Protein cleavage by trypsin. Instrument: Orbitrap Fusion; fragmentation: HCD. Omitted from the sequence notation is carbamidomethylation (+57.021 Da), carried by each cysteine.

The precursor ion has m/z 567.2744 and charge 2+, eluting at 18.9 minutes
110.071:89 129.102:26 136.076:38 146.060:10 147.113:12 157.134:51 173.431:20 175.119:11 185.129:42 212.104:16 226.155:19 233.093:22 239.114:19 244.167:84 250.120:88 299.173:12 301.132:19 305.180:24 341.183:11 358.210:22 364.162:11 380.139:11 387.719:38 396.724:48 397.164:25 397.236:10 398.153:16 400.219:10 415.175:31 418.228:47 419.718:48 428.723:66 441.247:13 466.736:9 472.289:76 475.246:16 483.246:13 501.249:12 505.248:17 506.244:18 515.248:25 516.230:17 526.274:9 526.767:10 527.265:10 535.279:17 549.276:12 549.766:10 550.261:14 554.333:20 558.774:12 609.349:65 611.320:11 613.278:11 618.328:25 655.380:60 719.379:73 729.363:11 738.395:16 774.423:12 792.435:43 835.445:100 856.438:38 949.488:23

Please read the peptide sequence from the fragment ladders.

Precursor m/z = 567.2744, charge = 2+, neutral mass = 1132.534 Da.

The y-ion series, read from the C-terminus, with a start of 19.018 (water plus a proton):
y1 147.113: +128.095 = K
y2 244.167: +97.054 = P
y3 358.210: +114.043 = N
y4 505.248: +147.038 = M(+15.99)
y5 618.328: +113.080 = L/I
y6 719.379: +101.051 = T
y7 856.438: +137.059 = H
Going from the last y ion to the whole peptide (MH+): 277.10 = a gap that may be N + Y (this step gives no order)

Partial sequence: [277.10]HTLM[+15.9949]NPK. Read L as L or I.

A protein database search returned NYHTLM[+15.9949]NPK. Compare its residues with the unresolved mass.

The gap of 277.10 is NY, calculated 277.106.
The peptide's calculated mass is 1132.534 Da.

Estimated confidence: almost certain, 99%
Assignments:
mz,ion
110.071,immonium H
250.120,a2
244.167,y2
719.379,y6
428.723,y7^2
655.380,y6-CH4SO
419.718,y7-H2O^2
396.724,y7-CH4SO^2
792.435,y7-CH4SO
136.076,immonium Y
856.438,y7
415.175,b3
129.102,y1-H2O
397.164,b3-H2O
618.328,y5
358.210,y3
554.333,y5-CH4SO
226.155,y2-H2O
505.248,y4
535.279,parent-CH4SO^2
441.247,y4-CH4SO
147.113,y1
501.249,y8-H2O^2
341.183,y3-NH3